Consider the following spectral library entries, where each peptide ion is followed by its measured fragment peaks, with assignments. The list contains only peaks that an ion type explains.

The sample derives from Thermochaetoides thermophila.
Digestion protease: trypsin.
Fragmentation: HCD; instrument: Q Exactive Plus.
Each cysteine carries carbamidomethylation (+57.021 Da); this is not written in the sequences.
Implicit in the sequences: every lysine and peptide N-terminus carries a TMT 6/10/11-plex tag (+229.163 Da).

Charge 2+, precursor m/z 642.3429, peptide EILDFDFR
120.080 13 imm. F
158.092 3 y1-NH3+
175.118 11 y1+
230.170 11 tag ion
263.102 2 internal DF
305.160 7 y2-NH3+
322.186 100 y2+
331.217 4 a1+
359.212 15 b1+
444.300 3 a2+
472.296 12 b2+
584.281 15 y4+
585.379 8 b3+
700.407 36 b4+
812.393 3 y6+
819.480 2 a5+
847.476 5 b5+
925.476 6 y7+
962.501 67 b6+
Confidence: 99%

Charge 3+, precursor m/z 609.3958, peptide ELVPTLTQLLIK
197.128 5 internal VP
230.113 15 internal TQ
230.169 9 tag ion
343.196 5 internal LTQ
376.274 64 y1+
472.295 14 b2+
489.358 94 y2+
543.369 5 a3+
571.364 100 b3+
602.442 77 y3+
715.527 34 y4+
751.454 31 b5-H2O+
769.464 53 b5+
826.558 5 y5-NH3+
843.585 9 y5+
864.539 5 b6-H2O+
882.549 29 b6+
944.633 5 y6+
965.584 12 b7-H2O+
983.595 11 b7+
1111.654 10 b8+
Confidence: 99%

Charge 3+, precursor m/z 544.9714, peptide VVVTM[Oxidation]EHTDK
110.071 38 imm. H
230.170 17 tag ion
301.243 7 a1+
329.238 10 b1+
356.202 14 y4-H2O++
365.207 21 y4++
376.275 27 y1+
400.311 10 a2+
428.306 14 b2+
491.302 38 y2+
521.283 11 b7++
523.639 100 prec-CH4SO+++
527.374 20 b3+
538.968 33 prec-H2O+++
592.349 85 y3+
610.411 9 b4-H2O+
628.422 20 b4+
711.460 12 b5-CH4SO+
729.408 18 y4+
775.457 7 b5+
840.503 32 b6-CH4SO+
858.449 5 y5+
904.501 16 b6+
Confidence: 99%

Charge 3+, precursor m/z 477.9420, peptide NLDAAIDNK
229.118 5 internal LD
230.170 31 tag ion
344.212 8 b1+
376.275 26 y1+
457.296 16 b2+
473.291 10 y2-NH3+
490.317 64 y2+
572.323 70 b3+
587.334 7 y3-H2O+
588.317 12 y3-NH3+
605.344 86 y3+
643.360 94 b4+
686.402 17 a5+
714.397 100 b5+
718.428 11 y4+
Confidence: 99%

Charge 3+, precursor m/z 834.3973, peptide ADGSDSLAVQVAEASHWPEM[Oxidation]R
110.071 20 imm. H
175.118 12 y1+
228.134 10 internal VQ
230.170 22 tag ion
484.250 29 y4-CH4SO+
548.249 30 y4+
670.328 20 y5-CH4SO+
675.313 18 b5+
734.327 17 y5+
744.335 20 b6-H2O+
762.344 45 b6+
807.387 12 y6-CH4SO+
813.065 12 prec-CH4SO+++
813.399 27 prec-CH4SO+++ isotope
875.430 41 b7+
894.421 19 y7-CH4SO+
946.466 100 b8+
958.413 11 y7+
965.455 21 y8-CH4SO+
1045.534 41 b9+
1094.496 19 y9-CH4SO+
1158.497 12 y9+
1165.534 34 y10-CH4SO+
1173.586 19 b10+
1229.533 18 y10+
1264.604 16 y11-CH4SO+
1392.667 12 y12-CH4SO+
Confidence: 99%